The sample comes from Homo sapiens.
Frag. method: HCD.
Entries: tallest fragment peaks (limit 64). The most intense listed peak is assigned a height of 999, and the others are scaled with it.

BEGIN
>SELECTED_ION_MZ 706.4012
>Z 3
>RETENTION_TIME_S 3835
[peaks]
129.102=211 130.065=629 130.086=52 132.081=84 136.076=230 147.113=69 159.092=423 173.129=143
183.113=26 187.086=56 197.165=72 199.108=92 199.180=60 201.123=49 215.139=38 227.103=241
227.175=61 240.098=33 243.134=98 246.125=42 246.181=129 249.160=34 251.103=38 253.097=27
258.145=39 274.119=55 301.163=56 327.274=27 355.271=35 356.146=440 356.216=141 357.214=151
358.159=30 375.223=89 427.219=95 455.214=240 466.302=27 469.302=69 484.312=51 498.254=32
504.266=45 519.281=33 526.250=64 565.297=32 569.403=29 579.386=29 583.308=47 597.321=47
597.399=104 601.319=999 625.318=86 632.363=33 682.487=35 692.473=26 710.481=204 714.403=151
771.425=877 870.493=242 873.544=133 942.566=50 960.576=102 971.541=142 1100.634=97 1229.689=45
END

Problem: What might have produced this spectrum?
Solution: KILELLYSWTVGLPEEVK
Confidence in the match: 0.99
Other contenders: none

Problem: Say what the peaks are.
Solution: 147.113: y1 +K | 246.181: y2 +V | 375.223: y3 +E | 504.266: y4 +E | 601.319: y5 +P | 301.163: y5²⁺ | 714.403: y6 +L | 771.425: y7 +G | 870.493: y8 +V | 971.541: y9 +T | 355.271: b3 +KIL | 484.312: b4 +E | 597.399: b5 +L | 710.481: b6 +L | 873.544: b7 +Y | 960.576: b8 +S | 129.102: y1-H2O | 130.086: y1-NH3 | 357.214: y3-H2O | 583.308: y5-H2O | 466.302: b4-H2O | 579.386: b5-H2O | 692.473: b6-H2O | 942.566: b8-H2O | 1229.689: b10-H2O | 327.274: a3 | 569.403: a5 | 682.487: a6 | 173.129: int(TV-CO) | 183.113: int(TV-H2O) | 199.108: int(PE-CO) | 199.180: int(IL-CO) | 201.123: int(TV) | 215.139: int(LE-CO) | 227.103: int(PE) | 227.175: int(IL) | 243.134: int(LE) | 246.125: int(SW-CO) | 251.103: int(YS) | 258.145: int(TVG) | 274.119: int(SW) | 356.146: int(PEE) | 356.216: int(ILE) | 358.159: int(EEV) | 455.214: int(PEEV) | 469.302: int(ILEL) | 519.281: int(ELLY) | 136.076: immonium Y | 159.092: immonium W

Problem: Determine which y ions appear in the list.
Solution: y1, y2, y3, y4, y5, y6, y7, y8 and y9.

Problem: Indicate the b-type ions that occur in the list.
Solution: b3, b4, b5, b6, b7 and b8.